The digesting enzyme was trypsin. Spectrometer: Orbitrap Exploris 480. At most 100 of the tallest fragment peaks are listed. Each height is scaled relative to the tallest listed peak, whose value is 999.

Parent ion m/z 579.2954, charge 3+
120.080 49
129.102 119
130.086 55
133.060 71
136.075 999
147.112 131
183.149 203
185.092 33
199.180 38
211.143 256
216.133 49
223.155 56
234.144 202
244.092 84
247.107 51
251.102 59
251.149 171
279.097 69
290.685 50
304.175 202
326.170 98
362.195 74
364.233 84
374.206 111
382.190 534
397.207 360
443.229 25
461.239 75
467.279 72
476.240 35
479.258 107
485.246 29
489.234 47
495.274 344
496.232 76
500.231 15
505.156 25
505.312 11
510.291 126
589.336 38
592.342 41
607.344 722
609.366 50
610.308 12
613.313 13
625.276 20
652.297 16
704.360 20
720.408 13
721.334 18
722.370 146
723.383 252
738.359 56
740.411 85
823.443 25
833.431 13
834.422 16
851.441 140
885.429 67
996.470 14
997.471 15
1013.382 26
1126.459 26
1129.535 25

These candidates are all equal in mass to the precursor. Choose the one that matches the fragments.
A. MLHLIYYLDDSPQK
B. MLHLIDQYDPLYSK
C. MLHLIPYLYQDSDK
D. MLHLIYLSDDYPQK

The answer is MLHLIDQYDPLYSK, option B.

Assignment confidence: 99%
Annotation: 129.102 = y1-H2O, 130.086 = y1-NH3, 136.075 = immonium Y, 147.112 = y1, 183.149 = internal PL-CO, 211.143 = internal PL, 216.133 = y2-H2O, 223.155 = internal LH-CO, 234.144 = y2, 244.092 = internal DQ, 251.102 = internal YS, 251.149 = internal LH, 279.097 = internal YD, 304.175 = y5^2, 326.170 = internal DPL, 362.195 = b6^2, 364.233 = internal LHL, 374.206 = internal PLY, 382.190 = b3, 397.207 = y3, 461.239 = internal PLYS, 467.279 = a4, 479.258 = internal HLID, 489.234 = internal YDPL, 495.274 = b4, 510.291 = y4, 589.336 = y5-H2O, 607.344 = y5, 704.360 = y6-H2O, 722.370 = y6, 723.383 = b6, 823.443 = a7, 833.431 = b7-H2O, 834.422 = b7-NH3, 851.441 = b7, 885.429 = y7, 996.470 = y8-NH3, 997.471 = b8-NH3, 1129.535 = b9